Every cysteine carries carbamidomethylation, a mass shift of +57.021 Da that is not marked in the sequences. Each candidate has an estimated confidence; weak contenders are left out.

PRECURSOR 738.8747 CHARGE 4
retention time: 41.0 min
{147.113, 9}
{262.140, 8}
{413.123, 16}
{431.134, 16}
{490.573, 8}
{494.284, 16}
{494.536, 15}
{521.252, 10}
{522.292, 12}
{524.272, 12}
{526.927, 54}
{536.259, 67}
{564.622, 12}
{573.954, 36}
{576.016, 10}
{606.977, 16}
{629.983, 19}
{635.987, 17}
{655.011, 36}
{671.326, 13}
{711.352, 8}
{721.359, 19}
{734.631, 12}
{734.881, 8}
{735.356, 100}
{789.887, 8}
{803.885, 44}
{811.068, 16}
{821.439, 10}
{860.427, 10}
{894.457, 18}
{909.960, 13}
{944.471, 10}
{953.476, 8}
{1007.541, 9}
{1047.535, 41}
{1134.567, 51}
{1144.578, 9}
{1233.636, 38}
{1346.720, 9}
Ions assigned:
y1 +K 147.113
y2 +D 262.140
y4 +FL 522.292
y7 +ALD 821.439
y9 +PE 1047.535
y9++ 524.272
y10 +S 1134.567
y11 +V 1233.636
y12 +L 1346.720
b10++ 671.326
b11++ +Q 735.356
b11+++ 490.573
b12++ +H 803.885
b12+++ 536.259
b13++ +L 860.427
b13+++ 573.954
b14++ +V 909.960
b14+++ 606.977
b15++ +S 953.476
b15+++ 635.987
b17+++ +PE 711.352
b20+++ +ALD 811.068
b15-H2O++ 944.471
Best match: RWERFVHSENQHLVSPEALDFLDK
Chance of being right: 0.90
Molecular formula: C133H198N38O39 | Calculated monoisotopic mass: 2951.4678 Da | Error: +0.6 ppm | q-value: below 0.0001 | Precursor neutral mass: 2951.470 Da

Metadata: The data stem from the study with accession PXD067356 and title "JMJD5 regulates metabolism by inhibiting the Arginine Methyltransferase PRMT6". Organisms in this study: Homo sapiens and Mus musculus. The sample: genotype: JMJD5 catalytically dead mutant. Digestion of the proteins employed trypsin. Setup: Orbitrap Fusion Lumos, HCD.